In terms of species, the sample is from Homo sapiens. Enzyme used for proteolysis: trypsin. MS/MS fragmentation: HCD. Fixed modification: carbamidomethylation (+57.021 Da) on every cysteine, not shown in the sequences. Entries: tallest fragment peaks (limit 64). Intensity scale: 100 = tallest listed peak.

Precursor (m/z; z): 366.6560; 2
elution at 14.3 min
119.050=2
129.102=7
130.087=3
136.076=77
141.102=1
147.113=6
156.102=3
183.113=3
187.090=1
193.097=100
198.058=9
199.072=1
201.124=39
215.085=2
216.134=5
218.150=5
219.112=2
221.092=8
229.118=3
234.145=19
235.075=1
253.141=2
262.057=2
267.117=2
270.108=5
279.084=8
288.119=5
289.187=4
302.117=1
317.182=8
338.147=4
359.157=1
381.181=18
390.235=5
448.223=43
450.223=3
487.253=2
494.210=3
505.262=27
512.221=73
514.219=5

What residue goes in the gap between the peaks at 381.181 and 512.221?
For a gap of 131.040, the match is methionine (M), with residue mass 131.040.

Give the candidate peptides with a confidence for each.
GYMM[Oxidation]SK [very strong, 98%]

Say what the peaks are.
y1-H2O = 129.102, y1-NH3 = 130.087, Y immonium = 136.076, y1 = 147.113, a2 = 193.097, y2-H2O = 216.134, b2 = 221.092, y2 = 234.145, M[Oxidation]S internal = 235.075, MM[Oxidation] internal = 279.084, y3-CH4SO = 317.182, y5++ = 338.147, y3 = 381.181, y4-CH4SO = 448.223, y4-H2O = 494.210, y4 = 512.221

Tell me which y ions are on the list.
y1, y2, y3, y4 and y5.

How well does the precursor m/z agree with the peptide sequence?
Calc. m/z 366.6564, error -1.1 ppm.

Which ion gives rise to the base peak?
Ion: a2. m/z: 193.097. Corresponds to the first 2 residues (GY), charge 1+, minus CO.